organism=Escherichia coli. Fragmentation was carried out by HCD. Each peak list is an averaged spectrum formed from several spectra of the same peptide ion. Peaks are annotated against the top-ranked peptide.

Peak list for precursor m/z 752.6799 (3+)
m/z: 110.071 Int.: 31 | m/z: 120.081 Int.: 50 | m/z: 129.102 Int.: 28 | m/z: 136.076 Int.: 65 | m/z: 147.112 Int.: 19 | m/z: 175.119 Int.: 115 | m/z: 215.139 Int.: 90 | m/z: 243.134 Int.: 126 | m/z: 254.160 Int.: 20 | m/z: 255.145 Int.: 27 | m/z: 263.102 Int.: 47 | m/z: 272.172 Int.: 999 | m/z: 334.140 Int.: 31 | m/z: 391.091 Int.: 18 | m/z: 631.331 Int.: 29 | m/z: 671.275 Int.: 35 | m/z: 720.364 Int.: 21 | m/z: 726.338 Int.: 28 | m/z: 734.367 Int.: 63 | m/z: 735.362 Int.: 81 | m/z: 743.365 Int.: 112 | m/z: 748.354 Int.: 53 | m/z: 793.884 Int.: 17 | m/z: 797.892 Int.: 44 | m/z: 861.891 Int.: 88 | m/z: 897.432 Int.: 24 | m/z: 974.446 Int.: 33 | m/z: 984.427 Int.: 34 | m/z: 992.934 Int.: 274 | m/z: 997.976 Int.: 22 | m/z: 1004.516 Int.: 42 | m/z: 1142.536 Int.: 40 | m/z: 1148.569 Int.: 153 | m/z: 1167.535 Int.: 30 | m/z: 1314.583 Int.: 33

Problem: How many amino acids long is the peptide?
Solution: 19 residues long.

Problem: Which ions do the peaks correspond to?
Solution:
* 110.071 = immonium H
* 120.081 = immonium F
* 175.119 = y1+
* 254.160 = y2-H2O+
* 255.145 = y2-NH3+
* 263.102 = b2+
* 272.172 = y2+
* 334.140 = b3+
* 391.091 = internal C(+57.02)DD
* 671.275 = b6+
* 748.354 = b13++
* 797.892 = b14++
* 897.432 = y15++
* 974.446 = b8+
* 984.427 = b17-NH3++
* 992.934 = b17++
* 1142.536 = b10+

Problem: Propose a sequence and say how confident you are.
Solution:
1) FDAEAHFRPAPQQVC(+57.02)DDPR (0.99)

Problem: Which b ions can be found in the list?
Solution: b2, b3, b6, b8, b10, b13, b14 and b17.